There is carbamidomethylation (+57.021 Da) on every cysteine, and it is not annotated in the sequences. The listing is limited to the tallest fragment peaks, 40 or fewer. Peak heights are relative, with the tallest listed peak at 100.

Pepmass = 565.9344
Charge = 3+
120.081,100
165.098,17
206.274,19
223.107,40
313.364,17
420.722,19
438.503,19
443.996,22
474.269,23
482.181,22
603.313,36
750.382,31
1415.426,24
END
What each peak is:
y4	474.27
y5 +E	603.31
y6 +F	750.38
immonium F	120.08
Suggested sequence: YDYIYDIFEDIAR
Match probability: 90%
Modified residues: none
Chemical formula: C80H110N16O25
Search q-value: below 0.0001
Precursor neutral mass: 1694.781 Da

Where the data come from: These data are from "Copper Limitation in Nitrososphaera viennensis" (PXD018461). Organism of origin: Nitrososphaera viennensis EN76. The sample: strain: EN76; material: cells; treatment: copper limitation (TETA chelator); time: 13 days; extract: TRIzol protein extract. Protease for the digest: trypsin. The instrument used was Q Exactive Plus. These are deconvoluted peaks, so an ion of higher charge, the precursor included, can appear at its 1+ m/z.